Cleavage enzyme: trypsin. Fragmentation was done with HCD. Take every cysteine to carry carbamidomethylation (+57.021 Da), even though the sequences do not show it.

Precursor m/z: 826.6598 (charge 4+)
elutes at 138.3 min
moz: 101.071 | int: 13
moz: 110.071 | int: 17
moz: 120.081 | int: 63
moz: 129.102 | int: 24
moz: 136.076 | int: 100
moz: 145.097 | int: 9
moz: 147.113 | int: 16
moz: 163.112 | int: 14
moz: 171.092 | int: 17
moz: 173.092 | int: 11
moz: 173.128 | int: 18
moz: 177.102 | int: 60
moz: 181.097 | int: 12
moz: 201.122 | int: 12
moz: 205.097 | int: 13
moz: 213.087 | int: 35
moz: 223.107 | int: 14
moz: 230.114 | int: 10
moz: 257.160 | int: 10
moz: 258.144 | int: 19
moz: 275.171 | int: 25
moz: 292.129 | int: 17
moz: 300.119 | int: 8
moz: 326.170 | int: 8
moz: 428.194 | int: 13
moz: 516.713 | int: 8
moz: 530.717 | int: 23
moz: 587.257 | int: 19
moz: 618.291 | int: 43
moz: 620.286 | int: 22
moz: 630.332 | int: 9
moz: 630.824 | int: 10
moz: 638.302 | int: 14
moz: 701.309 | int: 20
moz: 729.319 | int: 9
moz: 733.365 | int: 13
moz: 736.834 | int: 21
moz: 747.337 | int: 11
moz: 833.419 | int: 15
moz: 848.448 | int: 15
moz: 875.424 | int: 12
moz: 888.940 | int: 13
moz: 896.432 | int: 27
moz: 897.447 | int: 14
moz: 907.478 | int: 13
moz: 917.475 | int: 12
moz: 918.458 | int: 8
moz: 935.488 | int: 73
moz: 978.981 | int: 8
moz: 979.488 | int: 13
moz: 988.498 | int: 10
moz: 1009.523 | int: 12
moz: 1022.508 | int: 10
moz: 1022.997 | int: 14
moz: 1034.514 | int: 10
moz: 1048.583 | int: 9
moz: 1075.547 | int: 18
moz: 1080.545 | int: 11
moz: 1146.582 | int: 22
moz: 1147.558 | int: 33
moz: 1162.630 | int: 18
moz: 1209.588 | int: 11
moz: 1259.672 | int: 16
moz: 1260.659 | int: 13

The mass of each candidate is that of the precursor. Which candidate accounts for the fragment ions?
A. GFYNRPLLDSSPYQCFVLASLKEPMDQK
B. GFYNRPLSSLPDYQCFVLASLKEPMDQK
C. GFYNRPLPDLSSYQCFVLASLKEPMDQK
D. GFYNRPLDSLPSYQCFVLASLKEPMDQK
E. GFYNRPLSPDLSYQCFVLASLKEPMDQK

Answer: E (GFYNRPLSPDLSYQCFVLASLKEPMDQK).

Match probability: 0.99
Peaks accounted for: 101.071 imm Q | 120.081 imm F | 129.102 y(1)-H2O | 136.076 imm Y | 147.113 y(1) | 173.128 internal LS-CO | 177.102 a(2) | 201.122 internal LS | 205.097 b(2) | 213.087 internal PD | 257.160 y(2)-H2O | 258.144 y(2)-NH3 | 275.171 y(2) | 292.129 internal YQ | 300.119 internal SPD | 326.170 internal PDL | 618.291 y(5) | 620.286 b(5)-H2O | 630.332 y(11)++ | 630.824 b(11)++ | 638.302 b(5) | 729.319 y(6)-H2O | 747.337 y(6) | 833.419 y(14)++ | 848.448 b(7) | 875.424 y(7) | 888.940 y(15)-NH3++ | 897.447 y(15)++ | 907.478 a(8) | 917.475 b(8)-H2O | 918.458 b(8)-NH3 | 935.488 b(8) | 978.981 y(16)++ | 979.488 y(25)+++ | 988.498 y(8) | 1022.508 y(17)++ | 1022.997 b(17)++ | 1075.547 y(9) | 1146.582 y(10) | 1147.558 b(10) | 1259.672 y(11) | 1260.659 b(11)